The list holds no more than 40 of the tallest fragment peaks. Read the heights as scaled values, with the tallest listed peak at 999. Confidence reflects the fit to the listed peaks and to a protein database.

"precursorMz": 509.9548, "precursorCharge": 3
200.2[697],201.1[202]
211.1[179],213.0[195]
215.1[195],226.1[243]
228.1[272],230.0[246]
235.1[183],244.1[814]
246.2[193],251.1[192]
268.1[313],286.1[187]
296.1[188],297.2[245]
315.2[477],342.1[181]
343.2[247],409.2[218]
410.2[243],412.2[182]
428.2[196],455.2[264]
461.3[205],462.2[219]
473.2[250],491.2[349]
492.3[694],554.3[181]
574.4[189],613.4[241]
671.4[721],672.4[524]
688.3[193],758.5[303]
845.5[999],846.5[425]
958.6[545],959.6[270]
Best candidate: NIGN[Deamidated]GIISSPLTGKR (weak)
Fragment matches:
200.2[697] a2,201.1[202] n/a
211.1[179] b2-NH3,213.0[195] n/a
215.1[195] n/a,226.1[243] n/a
228.1[272] b2,230.0[246] n/a
235.1[183] n/a,244.1[814] n/a
246.2[193] n/a,251.1[192] n/a
268.1[313] b3-NH3,286.1[187] n/a
296.1[188] n/a,297.2[245] n/a
315.2[477] n/a,342.1[181] b7++ or y3-H2O
343.2[247] n/a,409.2[218] n/a
410.2[243] n/a,412.2[182] n/a
428.2[196] n/a,455.2[264] n/a
461.3[205] y4,462.2[219] n/a
473.2[250] n/a,491.2[349] n/a
492.3[694] n/a,554.3[181] n/a
574.4[189] y5,613.4[241] b13++ or y12-H2O++
671.4[721] y6,672.4[524] n/a
688.3[193] n/a,758.5[303] y7
845.5[999] y8,846.5[425] y8 isotope
958.6[545] y9,959.6[270] y9 isotope

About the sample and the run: The sample originates from Homo sapiens. The protein sample was treated with trypsin for digestion. Setup: LTQ Orbitrap, HCD. Fragment masses are of low resolution, good to about 0.5 m/z.